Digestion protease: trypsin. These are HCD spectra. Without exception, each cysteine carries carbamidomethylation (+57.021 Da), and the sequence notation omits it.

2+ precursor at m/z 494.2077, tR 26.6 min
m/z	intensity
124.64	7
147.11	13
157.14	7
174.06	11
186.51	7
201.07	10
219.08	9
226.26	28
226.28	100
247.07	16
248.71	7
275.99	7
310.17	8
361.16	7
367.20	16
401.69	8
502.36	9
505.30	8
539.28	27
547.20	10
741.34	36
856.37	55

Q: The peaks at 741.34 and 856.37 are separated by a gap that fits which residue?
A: Gap: 115.03 | Match: aspartate (D) | Residue mass: 115.03

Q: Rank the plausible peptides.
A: {"MDSDTAGYK": 0.99}

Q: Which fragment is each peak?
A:
m/z 856.37: y8
m/z 741.34: y7
m/z 539.28: y5
m/z 247.07: b2
m/z 367.20: y3
m/z 147.11: y1
m/z 219.08: a2
m/z 310.17: y2

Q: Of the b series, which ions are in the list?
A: b2.

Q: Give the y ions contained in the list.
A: y1, y2, y3, y5, y7 and y8.

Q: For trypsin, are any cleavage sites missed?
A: No missed sites.

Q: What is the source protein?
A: Elongation factor Tu, chloroplastic (CHLRE_12g498600v5, A0A2K3D3E1, Chlamydomonas reinhardtii), residues 201 to 209 (not unique: other genes encoding it, 2).